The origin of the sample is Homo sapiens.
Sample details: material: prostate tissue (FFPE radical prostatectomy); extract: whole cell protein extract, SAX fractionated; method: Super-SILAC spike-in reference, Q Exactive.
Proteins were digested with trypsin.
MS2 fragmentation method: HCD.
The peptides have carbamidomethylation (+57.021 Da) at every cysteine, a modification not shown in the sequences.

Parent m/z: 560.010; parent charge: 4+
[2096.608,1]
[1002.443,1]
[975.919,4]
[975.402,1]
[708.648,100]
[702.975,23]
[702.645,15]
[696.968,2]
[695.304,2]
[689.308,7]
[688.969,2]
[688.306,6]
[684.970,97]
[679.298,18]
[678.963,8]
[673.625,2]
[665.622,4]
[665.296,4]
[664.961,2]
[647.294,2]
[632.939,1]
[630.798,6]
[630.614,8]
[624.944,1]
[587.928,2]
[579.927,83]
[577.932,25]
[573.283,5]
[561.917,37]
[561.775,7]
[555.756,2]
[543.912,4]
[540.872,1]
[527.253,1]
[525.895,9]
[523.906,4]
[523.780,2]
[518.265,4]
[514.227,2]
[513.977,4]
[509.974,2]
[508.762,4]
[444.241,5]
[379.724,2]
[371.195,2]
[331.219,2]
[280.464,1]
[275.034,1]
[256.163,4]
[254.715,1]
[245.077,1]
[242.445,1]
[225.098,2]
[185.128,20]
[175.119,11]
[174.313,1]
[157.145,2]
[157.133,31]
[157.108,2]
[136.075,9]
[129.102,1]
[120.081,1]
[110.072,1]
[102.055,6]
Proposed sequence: IAYQRN(deam)DDDEEEAARERR - 45% or IAYQ(deam)RNDDDEEEAARERR - 40% or IAYQRNDDDEEEAARERR via the M+1 peak - 10%
Source protein: Caldesmon (CALD1, Q05682); Location: 25-42; Protein's organism: Homo sapiens
Peak assignments for the leading candidate: 175.119 -> y1+, 331.219 -> y2+, 379.724 -> y6++, 444.241 -> y7++, 508.762 -> y8++, 573.283 -> y9++, 630.798 -> y10++, 688.306 -> y11++, 587.928 -> y14+++, 630.614 -> y15+++, 684.970 -> y16+++, 513.977 -> y16++++, 708.648 -> y17+++, 185.128 -> b2+, 157.108 -> y1-H2O+, 679.298 -> y11-H2O++, 157.133 -> a2+, 555.756 -> precursor-NH3++++, 245.077 -> int. DE, 102.055 -> imm(E), 136.075 -> imm(Y), 514.227 -> y16++++ 13C